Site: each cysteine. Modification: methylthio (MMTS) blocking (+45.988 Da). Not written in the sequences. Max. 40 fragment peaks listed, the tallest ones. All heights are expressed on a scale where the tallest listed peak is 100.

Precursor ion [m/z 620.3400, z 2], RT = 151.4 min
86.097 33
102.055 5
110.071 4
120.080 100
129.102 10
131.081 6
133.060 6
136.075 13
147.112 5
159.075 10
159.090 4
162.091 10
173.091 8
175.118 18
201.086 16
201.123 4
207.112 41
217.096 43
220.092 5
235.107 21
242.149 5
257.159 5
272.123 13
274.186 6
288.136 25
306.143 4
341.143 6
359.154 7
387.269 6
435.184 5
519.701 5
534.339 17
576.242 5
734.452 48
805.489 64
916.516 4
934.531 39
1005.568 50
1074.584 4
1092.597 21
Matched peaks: y1 = 175.118, y2 = 274.186, y3 = 387.269, y4 = 534.339, y6 = 734.452, y7 = 805.489, y8 = 934.531, y9 = 1005.568, y10 = 1092.597, b2 = 235.107, b3 = 306.143, b4 = 435.184, y2-NH3 = 257.159, y8-H2O = 916.516, y10-H2O = 1074.584, b2-H2O = 217.096, b3-H2O = 288.136, a2 = 207.112, internal-SA-CO = 131.081, internal-SA = 159.075, internal-AE-CO = 173.091, internal-AE = 201.086, internal-LS = 201.123, internal-AEA = 272.123, internal-SAEA = 359.154, immonium L/I = 86.097, immonium E = 102.055, immonium F = 120.080
Assignment: FSAEALSFLVR
Estimated probability: 0.99
Mods: none
Elemental formula: C58H90N14O16
Error: -0.4 ppm
Matched intensity: 89%
Backbone bonds with an ion: 9 of 10
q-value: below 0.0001
From protein: U3 small nucleolar RNA-associated protein 20 (UTP20, P35194)
Position in protein: 191-201

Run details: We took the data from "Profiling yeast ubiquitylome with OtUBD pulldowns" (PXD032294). Sample: Saccharomyces cerevisiae. Conditions of this sample: material: whole cell lysate, affinity pulldown eluate; medium: YPD; time: mid-exponential phase. The protein sample was treated with trypsin for digestion. Instrument | Q Exactive.